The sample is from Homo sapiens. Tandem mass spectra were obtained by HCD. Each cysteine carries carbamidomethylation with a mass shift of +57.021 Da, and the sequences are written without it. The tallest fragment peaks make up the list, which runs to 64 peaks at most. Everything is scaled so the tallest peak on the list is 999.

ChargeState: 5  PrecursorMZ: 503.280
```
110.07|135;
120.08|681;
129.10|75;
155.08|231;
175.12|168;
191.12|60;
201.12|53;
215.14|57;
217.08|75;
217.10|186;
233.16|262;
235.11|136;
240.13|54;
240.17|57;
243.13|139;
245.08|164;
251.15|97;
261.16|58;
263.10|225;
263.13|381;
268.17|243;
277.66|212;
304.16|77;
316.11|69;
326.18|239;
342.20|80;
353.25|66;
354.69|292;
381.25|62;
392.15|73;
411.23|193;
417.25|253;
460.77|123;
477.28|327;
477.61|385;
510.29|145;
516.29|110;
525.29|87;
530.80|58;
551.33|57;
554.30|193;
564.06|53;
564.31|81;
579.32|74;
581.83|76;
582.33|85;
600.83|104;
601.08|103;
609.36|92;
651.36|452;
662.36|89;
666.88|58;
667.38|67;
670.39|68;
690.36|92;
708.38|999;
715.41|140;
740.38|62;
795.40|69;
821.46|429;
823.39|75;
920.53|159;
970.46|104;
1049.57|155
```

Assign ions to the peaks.
110.07: immonium H, 120.08: immonium F, 155.08: int PG, 175.12: y(1), 215.14: int LE-CO, 217.08: int DE-CO, 233.16: a(2), 235.11: int FD-CO, 243.13: int LE, 245.08: int DE, 251.15: int LH, 261.16: b(2), 263.10: int FD, 268.17: int PGL, 277.66: y(4)++, 304.16: y(2), 316.11: int DEA, 326.18: y(5)++, 342.20: int LEV, 354.69: y(6)++, 381.25: int PGLL, 392.15: int FDE, 411.23: y(7)++, 417.25: y(3), 460.77: y(8)++, 477.28: y(13)+++, 477.61: y(13)+++ isotope, 510.29: int PGLLE, 516.29: y(9)-H2O++, 525.29: y(9)++, 554.30: y(4), 581.83: y(10)++, 582.33: y(10)++ isotope, 609.36: int PGLLEV, 651.36: y(5), 666.88: y(12)++, 708.38: y(6), 715.41: y(13)++, 821.46: y(7), 920.53: y(8), 1049.57: y(9)

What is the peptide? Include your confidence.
{"IFDEAEKLHPGLLEVLGPHLER": 0.90}